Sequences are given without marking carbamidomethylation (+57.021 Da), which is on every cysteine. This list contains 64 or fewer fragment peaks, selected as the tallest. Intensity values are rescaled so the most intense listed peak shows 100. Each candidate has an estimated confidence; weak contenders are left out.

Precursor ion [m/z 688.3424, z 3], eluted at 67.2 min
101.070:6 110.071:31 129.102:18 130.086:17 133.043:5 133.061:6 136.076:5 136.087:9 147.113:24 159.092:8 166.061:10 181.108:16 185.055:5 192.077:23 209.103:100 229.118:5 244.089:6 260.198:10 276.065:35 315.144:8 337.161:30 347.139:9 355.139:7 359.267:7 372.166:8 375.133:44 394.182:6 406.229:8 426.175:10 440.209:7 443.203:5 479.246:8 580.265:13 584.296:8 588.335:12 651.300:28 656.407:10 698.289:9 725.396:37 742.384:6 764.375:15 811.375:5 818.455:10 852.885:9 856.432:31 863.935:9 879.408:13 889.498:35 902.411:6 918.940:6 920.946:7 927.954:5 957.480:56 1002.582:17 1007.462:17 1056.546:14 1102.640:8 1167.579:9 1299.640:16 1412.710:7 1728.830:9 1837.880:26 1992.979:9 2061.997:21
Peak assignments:
mz,ion
147.113,y1 +K
260.198,y2 +L
359.267,y3 +V
588.335,y5 +ND
725.396,y6 +H
856.432,y7 +M
957.480,y8 +T
479.246,y8++
1056.546,y9 +V
1299.640,y11 +DQ
1412.710,y12 +L
742.384,y13++ +A
863.935,y15++ +GW
927.954,y16++ +Q
209.103,b2 +AH
337.161,b3 +Q
394.182,b4 +G
580.265,b5 +W
651.300,b6 +A
764.375,b7 +L
879.408,b8 +D
440.209,b8++
1007.462,b9 +Q
852.885,b15++
902.411,b16++ +V
129.102,y1-H2O
130.086,y1-NH3
1167.579,y10-NH3
584.296,y10-NH3++
1837.880,y16-NH3
181.108,a2
229.118,int(LD)
315.144,int(GWA)
372.166,int(QGW)
443.203,int(QGWA)
101.070,Q immonium
110.071,H immonium
159.092,W immonium
Rank 1: AHQGWALDQVTMHNDVLK 0.99
Elemental formula: C90H139N27O27S
Precursor error: -0.0 ppm
Backbone bonds with an ion: 15 of 17
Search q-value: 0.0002
From protein: Male fertility factor kl3 (kl-3, A8Y5B7)
Location: 4470-4487
Taxon: Drosophila melanogaster
Probably co-isolated: CDVIAEGIISATK, 2+, precursor 688.86. Ions: b2 276.065, b3 375.133, y4 406.229, y9 889.498, y10 1002.582

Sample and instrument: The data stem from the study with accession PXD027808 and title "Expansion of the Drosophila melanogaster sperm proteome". Biological source: Drosophila melanogaster. Sample conditions: strain: w1118; material: sperm from seminal vesicles; time: 7 days old; medium: cornmeal medium. Cleaved with trypsin. Which instrument? Q Exactive.